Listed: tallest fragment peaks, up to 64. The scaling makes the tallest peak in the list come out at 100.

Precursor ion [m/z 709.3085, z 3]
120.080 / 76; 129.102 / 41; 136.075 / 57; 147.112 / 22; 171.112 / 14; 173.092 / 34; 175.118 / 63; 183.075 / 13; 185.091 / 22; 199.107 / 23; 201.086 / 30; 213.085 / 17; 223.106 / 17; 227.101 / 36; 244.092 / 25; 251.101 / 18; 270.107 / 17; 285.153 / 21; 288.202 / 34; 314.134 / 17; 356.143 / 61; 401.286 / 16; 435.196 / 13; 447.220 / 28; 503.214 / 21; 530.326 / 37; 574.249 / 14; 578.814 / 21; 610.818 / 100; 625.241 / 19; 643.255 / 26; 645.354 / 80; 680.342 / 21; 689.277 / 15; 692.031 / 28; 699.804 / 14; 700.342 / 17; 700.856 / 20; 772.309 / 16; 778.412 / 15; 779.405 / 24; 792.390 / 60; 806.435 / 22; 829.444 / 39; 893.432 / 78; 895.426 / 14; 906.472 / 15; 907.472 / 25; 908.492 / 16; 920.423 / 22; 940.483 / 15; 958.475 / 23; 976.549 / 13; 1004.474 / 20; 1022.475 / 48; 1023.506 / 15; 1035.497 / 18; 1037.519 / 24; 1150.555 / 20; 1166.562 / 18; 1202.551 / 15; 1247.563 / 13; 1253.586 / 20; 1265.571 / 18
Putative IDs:
* EASPEEFADGAETM[+15.9949]DELLR (confidence 0.90)
Molecular formula: C88H136N22O37S
Share of listed intensity explained: 55%
Cleavages seen: 11 of 18
Source protein: Probable glutamine--tRNA ligase (qars-1, O62431)
Residues: 214-232
Precursor neutral mass: 2124.904 Da
Peak identities:
| m/z | ion |
|---|---|
| 120.08 | immonium F |
| 173.09 | a2 |
| 175.12 | y1 |
| 183.08 | b2-H2O |
| 185.09 | int(SP) |
| 199.11 | int(PE-CO) |
| 201.09 | b2 |
| 227.10 | int(PE) |
| 244.09 | int(ADG) |
| 270.11 | b3-H2O |
| 288.20 | y2 |
| 314.13 | int(SPE) |
| 356.14 | int(PEE) |
| 401.29 | y3 |
| 447.22 | y7^2 |
| 503.21 | int(PEEF) |
| 530.33 | y4 |
| 574.25 | int(PEEFA) |
| 625.24 | b6-H2O |
| 643.26 | b6 |
| 645.35 | y5 |
| 689.28 | int(PEEFAD) |
| 772.31 | b7-H2O |
| 792.39 | y6 |
| 893.43 | y7 |
| 958.48 | y8-CH4SO |
| 1004.47 | y8-H2O |
| 1022.48 | y8 |
| 1247.56 | y11-H2O |
| 1265.57 | y11 |

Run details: Species sampled: Caenorhabditis elegans. Sample conditions: material: embryos; treatment: heat stress (26 °C); extract: GFP-Trap immunoprecipitation. Cleavage enzyme: trypsin. Acquisition: HCD on Orbitrap Exploris 480.